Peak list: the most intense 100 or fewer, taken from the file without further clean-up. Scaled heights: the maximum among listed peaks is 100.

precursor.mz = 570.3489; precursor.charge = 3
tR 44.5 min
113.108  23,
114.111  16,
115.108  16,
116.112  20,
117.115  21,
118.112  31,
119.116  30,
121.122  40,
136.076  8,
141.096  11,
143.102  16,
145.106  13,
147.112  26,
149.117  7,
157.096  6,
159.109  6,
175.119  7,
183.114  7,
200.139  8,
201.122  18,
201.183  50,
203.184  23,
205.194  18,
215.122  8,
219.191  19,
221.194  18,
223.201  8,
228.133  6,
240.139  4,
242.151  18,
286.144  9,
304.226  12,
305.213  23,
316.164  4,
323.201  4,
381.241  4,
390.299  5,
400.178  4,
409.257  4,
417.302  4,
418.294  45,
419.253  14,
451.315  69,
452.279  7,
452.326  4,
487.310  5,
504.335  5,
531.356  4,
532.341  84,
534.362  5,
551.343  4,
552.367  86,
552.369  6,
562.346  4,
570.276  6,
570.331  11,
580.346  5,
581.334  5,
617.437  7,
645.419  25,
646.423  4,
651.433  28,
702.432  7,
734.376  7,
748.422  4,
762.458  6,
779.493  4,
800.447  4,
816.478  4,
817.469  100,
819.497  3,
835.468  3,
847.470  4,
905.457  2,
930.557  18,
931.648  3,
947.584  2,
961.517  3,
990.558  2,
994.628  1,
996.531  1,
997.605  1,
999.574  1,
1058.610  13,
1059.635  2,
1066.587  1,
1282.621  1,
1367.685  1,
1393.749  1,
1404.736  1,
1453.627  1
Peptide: (itraq8)-LNIGDLQVTK(itraq8), 99%
Elemental formula: C62[13C]14H133N19[15N]2O22
Calculated mass: 1708.0344 Da
Mass error: -5.6 ppm
Share of listed intensity explained: 67%
Species: Homo sapiens
Residues the ladder does not order: none
Peak assignments: 113.108 is tag reporter, 114.111 is tag reporter, 115.108 is tag reporter, 116.112 is tag reporter, 117.115 is tag reporter, 118.112 is tag reporter, 119.116 is tag reporter, 121.122 is tag reporter, 183.114 is internal VT-H2O, 200.139 is internal NI-CO, 201.122 is internal VT, 228.133 is internal NI, 242.151 is internal LQ, 305.213 is whole tag, 381.241 is y4-H2O++, 390.299 is a1, 418.294 is b1, 451.315 is y1, 504.335 is a2, 532.341 is b2, 534.362 is y2-H2O, 552.367 is y2, 580.346 is y8-H2O++, 617.437 is a3, 645.419 is b3, 646.423 is b3 isotope, 651.433 is y3, 702.432 is b4, 762.458 is y4-NH3, 779.493 is y4, 800.447 is b5-NH3, 817.469 is b5, 930.557 is b6, 990.558 is y6-NH3, 1058.610 is b7

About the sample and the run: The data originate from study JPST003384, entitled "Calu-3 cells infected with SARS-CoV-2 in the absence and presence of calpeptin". Sample organism: Homo sapiens. Sample details: strain: Calu-3; material: cells. Cleavage enzyme: trypsin. The experiment used TripleTOF 5600 as its mass spectrometer.